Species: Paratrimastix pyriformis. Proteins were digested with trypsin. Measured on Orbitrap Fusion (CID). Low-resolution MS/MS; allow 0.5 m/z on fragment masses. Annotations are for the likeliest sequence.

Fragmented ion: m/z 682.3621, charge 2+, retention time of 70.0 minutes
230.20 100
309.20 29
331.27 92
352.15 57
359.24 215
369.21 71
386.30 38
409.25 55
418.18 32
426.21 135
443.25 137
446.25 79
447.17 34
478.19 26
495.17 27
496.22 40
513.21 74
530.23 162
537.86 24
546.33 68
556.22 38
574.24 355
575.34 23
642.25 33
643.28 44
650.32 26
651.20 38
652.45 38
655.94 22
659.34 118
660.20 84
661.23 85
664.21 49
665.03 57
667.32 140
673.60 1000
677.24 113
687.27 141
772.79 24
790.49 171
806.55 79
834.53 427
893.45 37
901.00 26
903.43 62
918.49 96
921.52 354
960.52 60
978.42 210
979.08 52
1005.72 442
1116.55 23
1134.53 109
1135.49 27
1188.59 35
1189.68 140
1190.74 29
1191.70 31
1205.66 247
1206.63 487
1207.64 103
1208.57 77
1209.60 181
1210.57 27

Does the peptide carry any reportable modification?
Yes (a TMT 6/10/11-plex tag on the N-terminus).

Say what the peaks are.
331.27: a1, 359.24: b1, 369.21: y3-17, 386.30: y3, 418.18: a2, 426.21: y4-17, 443.25: y4, 446.25: b2, 513.21: y5-17, 530.23: y5, 546.33: a3, 556.22: b3-18, 574.24: b3, 575.34: b3 M+1, 659.34: a4 or y6-18, 673.60: p-18^2, 677.24: y6, 687.27: b4, 790.49: y7, 806.55: a5, 834.53: b5, 903.43: b6-18, 918.49: y8, 921.52: b6, 960.52: b7-18, 978.42: b7, 1005.72: y9, 1189.68: b9, 1190.74: b9 M+1

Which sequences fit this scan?
[TMT6plex]-ESQLFSGPNR (prob. 0.99)

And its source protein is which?
Uncharacterized protein (PAPYR_11747, A0ABQ8U8M4), residues 225 to 234.

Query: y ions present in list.
y3, y4, y5, y6, y7, y8 and y9.